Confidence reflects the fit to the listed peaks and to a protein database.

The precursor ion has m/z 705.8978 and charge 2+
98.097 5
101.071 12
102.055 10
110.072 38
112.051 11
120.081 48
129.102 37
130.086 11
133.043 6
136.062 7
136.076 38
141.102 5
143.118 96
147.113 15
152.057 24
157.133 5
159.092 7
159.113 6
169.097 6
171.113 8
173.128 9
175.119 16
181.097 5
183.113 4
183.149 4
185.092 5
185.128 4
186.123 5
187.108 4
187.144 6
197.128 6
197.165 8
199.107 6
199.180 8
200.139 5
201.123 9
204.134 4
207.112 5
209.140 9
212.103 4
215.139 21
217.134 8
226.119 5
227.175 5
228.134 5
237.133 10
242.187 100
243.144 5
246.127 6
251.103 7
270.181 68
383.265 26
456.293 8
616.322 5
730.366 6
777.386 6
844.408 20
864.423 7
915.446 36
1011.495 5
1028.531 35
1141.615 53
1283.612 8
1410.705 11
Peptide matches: {"(+57.02)-LVILANNC(+57.02)PALR": "80%", "something else": "20%"}
Peak identities:
175.12 → y1 +R
456.29 → y4 +PAL
616.32 → y5 +C(+57.02)
730.37 → y6 +N
844.41 → y7 +N
915.45 → y8 +A
1028.53 → y9 +L
1141.62 → y10 +I
171.11 → b1 +(+57.02)-L
270.18 → b2 +V
383.27 → b3 +I
1011.50 → y9-NH3
143.12 → a1
242.19 → a2
141.10 → internal PA-CO
157.13 → internal LA-CO
169.10 → internal PA
185.13 → internal LA
199.18 → internal IL-CO
227.18 → internal IL
133.04 → imm. C(cam)

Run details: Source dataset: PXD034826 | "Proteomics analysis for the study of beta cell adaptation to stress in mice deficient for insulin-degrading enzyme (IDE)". Source organism: Mus musculus. Protein cleavage by trypsin. Acquisition was done on timsTOF. The peak lists were processed by MaxQuant, which moves fragments of known charge to their 1+ m/z.